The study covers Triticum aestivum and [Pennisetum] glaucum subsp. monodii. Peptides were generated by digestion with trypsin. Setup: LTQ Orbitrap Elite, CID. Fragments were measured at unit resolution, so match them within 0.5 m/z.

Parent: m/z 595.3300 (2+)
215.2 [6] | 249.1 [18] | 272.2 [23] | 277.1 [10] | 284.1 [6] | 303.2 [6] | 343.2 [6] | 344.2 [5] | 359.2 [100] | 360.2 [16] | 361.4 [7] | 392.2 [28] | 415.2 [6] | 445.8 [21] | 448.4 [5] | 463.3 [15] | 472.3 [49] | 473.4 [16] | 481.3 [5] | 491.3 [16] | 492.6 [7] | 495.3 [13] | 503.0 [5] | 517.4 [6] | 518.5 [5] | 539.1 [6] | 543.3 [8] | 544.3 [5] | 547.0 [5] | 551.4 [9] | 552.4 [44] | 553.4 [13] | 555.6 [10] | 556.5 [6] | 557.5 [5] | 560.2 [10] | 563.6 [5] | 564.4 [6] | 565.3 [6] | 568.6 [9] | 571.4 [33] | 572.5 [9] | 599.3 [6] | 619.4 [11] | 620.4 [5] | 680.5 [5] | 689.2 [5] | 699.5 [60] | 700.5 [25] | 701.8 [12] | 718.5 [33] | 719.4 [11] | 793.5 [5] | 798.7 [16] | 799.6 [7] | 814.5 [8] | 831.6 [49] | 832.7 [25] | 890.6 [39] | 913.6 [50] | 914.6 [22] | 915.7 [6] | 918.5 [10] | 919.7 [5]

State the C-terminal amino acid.
Arginine, symbol R.

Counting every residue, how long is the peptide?
Length: 10 residues.

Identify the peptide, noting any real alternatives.
LYDVQVISPR, probability 99%

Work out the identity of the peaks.
mz,ion
249.1,a2
272.2,y2
277.1,b2
359.2,y3
360.2,y3 isotope
392.2,b3
463.3,a4
472.3,y4
491.3,b4
571.4,y5
572.5,y5 isotope
619.4,b5
620.4,b5 isotope
699.5,y6
718.5,b6
719.4,b6 isotope
798.7,y7
799.6,y7 isotope
814.5,b7-NH3
831.6,b7
832.7,b7 isotope
913.6,y8
914.6,y8 isotope
918.5,b8
919.7,b8 isotope

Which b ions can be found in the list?
b2, b3, b4, b5, b6, b7 and b8.

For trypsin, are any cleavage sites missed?
No missed sites.

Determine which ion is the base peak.
The peak at m/z 359.2 belongs to y3, i.e. the last 3 residues (SPR), charge 1+.